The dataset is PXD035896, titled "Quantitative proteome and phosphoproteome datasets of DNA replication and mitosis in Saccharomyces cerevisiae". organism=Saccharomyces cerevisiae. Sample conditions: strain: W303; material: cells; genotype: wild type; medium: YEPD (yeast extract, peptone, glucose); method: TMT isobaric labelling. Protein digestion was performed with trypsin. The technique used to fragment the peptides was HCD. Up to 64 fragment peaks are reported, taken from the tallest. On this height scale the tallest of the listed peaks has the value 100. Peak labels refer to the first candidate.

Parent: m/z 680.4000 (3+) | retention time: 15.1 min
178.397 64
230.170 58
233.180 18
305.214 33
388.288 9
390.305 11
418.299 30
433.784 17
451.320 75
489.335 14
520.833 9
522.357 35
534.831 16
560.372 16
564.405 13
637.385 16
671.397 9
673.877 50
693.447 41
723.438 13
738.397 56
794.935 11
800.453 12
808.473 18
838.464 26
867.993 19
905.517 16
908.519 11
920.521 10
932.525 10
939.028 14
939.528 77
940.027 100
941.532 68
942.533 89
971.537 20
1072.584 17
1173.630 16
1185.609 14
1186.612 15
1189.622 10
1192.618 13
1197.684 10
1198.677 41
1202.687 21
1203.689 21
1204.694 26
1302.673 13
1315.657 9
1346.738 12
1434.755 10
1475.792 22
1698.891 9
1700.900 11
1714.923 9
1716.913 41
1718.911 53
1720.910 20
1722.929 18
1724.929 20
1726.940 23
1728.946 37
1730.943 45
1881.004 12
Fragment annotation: [(451.320, "y1 +K[TMTpro]"), (564.405, "y2 +I"), (693.447, "y3 +E"), (808.473, "y4 +D"), (971.537, "y5 +Y"), (1072.584, "y6 +T"), (1173.630, "y7 +T"), (1302.673, "y8 +E"), (433.784, "b2++ +[TMTpro]-K[TMTpro]E"), (534.831, "b4++ +TT"), (1346.738, "b6 +YD"), (673.877, "b6++"), (1475.792, "b7 +E"), (738.397, "b7++"), (794.935, "b8++ +I"), (305.214, "whole tag")]
Proposed sequence: [TMTpro]-K[TMTpro]ETTYDEIK[TMTpro]
Probability correct: 0.99
Elemental formula: C73[13C]21H154N14[15N]6O28; Theoretical neutral mass: 2038.1768 Da; Bond coverage: 8 of 8; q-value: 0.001; Specificity: one end was not made by the enzyme; Stretches of unproven order: none